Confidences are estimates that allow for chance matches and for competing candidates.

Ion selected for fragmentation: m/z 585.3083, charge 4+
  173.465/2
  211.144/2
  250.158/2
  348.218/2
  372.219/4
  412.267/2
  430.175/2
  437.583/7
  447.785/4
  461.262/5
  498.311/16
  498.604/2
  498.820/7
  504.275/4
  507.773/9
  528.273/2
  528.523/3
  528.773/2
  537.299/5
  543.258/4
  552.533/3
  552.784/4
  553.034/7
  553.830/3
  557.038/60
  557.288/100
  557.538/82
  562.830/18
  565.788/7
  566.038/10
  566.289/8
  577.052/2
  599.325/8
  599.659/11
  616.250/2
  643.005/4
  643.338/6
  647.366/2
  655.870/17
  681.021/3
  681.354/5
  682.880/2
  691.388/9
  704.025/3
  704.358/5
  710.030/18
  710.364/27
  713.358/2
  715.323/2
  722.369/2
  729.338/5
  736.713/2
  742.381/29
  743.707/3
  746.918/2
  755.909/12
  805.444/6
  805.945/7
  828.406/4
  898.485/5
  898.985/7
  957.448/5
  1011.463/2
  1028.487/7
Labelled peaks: 250.16: y4++ | 348.22: y6++ +PV | 412.27: y7++ +K | 447.79: y8++ +A | 498.31: y9++ +T | 562.83: y10++ +E | 655.87: y11++ +W | 437.58: y11+++ | 691.39: y12++ +A | 461.26: y12+++ | 755.91: y13++ +E | 504.28: y13+++ | 805.44: y14++ +V | 537.30: y14+++ | 898.49: y15++ +W | 599.33: y15+++ | 643.01: y16+++ +M | 681.02: y17+++ +N | 710.03: y18+++ +S | 742.38: y19+++ +P | 557.04: y19++++ | 211.14: b2 +IP | 543.26: b5 +SNM | 729.34: b6 +W | 828.41: b7 +V | 957.45: b8 +E | 1028.49: b9 +A | 553.83: y10-H2O++ | 682.88: y12-NH3++ | 1011.46: b9-NH3 | 430.18: PSNM internal | 616.25: PSNMW internal | 715.32: PSNMWV internal | 557.29: y19++++ iso1 | 557.54: y19++++ iso2 | 599.66: y15+++ iso1 | 643.34: y16+++ iso1 | 681.35: y17+++ iso1 | 710.36: y18+++ iso1 | 805.95: y14++ iso1 | 898.99: y15++ iso1
Candidate sequences: {"IPSNMWVEAWETAKPVPARR": "99%"}
PTMs: none | Calculated mass: 2337.2052 Da | Error: -0.5 ppm | From protein: Rab3 GTPase-activating protein catalytic subunit (Rab3gap1, Q80UJ7) | Location: 731-750 | Measured neutral mass: 2337.204 Da | Stretches of unproven order: P15-V16, P17-R20

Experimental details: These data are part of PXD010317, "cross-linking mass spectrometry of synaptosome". In terms of species, the sample is from Mus musculus. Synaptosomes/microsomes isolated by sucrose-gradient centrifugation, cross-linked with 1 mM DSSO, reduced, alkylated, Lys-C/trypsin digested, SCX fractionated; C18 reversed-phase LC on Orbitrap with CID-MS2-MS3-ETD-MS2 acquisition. Conditions of this sample: run type: fraction series; strain: C57BL/6; material: hippocampus; extract: synaptosome fraction; treatment: DSSO cross-linking; fraction: SCX fraction 19. Digestion protease: trypsin. Spectra from LTQ Orbitrap Elite, fragmentation method CID.